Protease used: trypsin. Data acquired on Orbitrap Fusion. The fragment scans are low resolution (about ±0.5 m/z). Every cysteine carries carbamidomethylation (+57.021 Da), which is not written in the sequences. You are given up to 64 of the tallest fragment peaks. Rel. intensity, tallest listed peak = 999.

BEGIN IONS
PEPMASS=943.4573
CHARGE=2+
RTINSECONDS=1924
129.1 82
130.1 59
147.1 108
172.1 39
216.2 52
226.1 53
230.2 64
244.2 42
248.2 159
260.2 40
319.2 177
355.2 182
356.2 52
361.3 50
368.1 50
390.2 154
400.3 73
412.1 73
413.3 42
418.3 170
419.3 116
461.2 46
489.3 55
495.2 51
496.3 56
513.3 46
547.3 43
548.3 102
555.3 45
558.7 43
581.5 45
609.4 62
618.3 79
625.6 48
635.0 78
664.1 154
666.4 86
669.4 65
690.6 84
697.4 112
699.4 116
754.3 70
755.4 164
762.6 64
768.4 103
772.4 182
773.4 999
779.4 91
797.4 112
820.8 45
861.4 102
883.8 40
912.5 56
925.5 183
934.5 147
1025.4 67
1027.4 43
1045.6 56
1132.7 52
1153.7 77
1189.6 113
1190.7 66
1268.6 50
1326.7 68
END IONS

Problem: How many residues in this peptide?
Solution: Its length is 20 residues.

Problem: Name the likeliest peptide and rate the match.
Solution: MNTGGVHGSALGADEVAATK [99%]

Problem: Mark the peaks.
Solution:
  147.1 y1
  248.2 y2
  390.2 y4
  489.3 y5
  618.3 y6
  861.4 y9
  1045.6 y11
  1132.7 y12
  1189.6 y13
  1326.7 y14
  664.1 y14^2
  820.8 y18^2
  461.2 b5
  697.4 b7
  754.3 b8
  912.5 b10
  1025.4 b11
  1153.7 b13
  1268.6 b14
  699.4 b15^2
  129.1 y1-18
  230.2 y2-18
  669.4 a7
  319.2 y3 or a3
  934.5 precursor-18^2
  1190.7 y13 isotope

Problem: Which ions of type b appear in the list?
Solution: b5, b7, b8, b10, b11, b13, b14 and b15.

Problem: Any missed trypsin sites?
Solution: No missed sites.